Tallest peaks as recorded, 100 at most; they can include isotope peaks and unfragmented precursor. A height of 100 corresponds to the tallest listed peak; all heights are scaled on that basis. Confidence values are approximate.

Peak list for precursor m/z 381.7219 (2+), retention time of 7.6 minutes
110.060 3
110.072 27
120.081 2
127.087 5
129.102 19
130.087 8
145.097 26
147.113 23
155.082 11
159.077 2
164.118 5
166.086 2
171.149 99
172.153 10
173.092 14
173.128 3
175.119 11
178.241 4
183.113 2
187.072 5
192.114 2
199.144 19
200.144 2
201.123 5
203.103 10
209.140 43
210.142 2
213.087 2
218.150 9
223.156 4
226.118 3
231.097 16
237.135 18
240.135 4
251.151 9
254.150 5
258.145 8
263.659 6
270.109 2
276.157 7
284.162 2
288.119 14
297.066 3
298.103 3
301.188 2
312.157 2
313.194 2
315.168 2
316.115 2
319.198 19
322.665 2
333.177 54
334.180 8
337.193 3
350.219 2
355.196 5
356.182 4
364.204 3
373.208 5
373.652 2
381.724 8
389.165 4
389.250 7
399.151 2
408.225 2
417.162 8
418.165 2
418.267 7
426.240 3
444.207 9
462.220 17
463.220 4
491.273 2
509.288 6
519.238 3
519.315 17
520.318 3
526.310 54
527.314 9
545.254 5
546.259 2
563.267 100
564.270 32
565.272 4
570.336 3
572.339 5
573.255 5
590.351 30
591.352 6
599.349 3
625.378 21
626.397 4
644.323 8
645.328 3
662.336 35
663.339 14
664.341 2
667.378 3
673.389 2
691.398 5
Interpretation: ATATVTAK
Match confidence: 0.99
Modifications: none | Chemical formula: C32H59N9O12 | Monoisotopic mass: 761.4283 Da | Error: +1.2 ppm | Share of listed intensity explained: 21% | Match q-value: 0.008 | Order not fixed by the main ion series: none
Interpreted peaks:
129.102 → y1-18
130.087 → y1-17
145.097 → a2
147.113 → y1
155.082 → b2-18
173.092 → b2
201.123 → y2-17
218.150 → y2
226.118 → b3-18
301.188 → y3-18
319.198 → y3
373.208 → precursor-17^2+
381.724 → precursor^2+
418.267 → y4
519.315 → y5
520.318 → y5 13C
572.339 → y6-18
590.351 → y6
591.352 → y6 13C
673.389 → y7-18
691.398 → y7

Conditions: This sample is of Moorella thermoacetica ATCC 39073 origin. Conditions of this sample: strain: ATCC 39073. Protease for the digest: trypsin. Instrument: Orbitrap Fusion Lumos (fragmentation by HCD).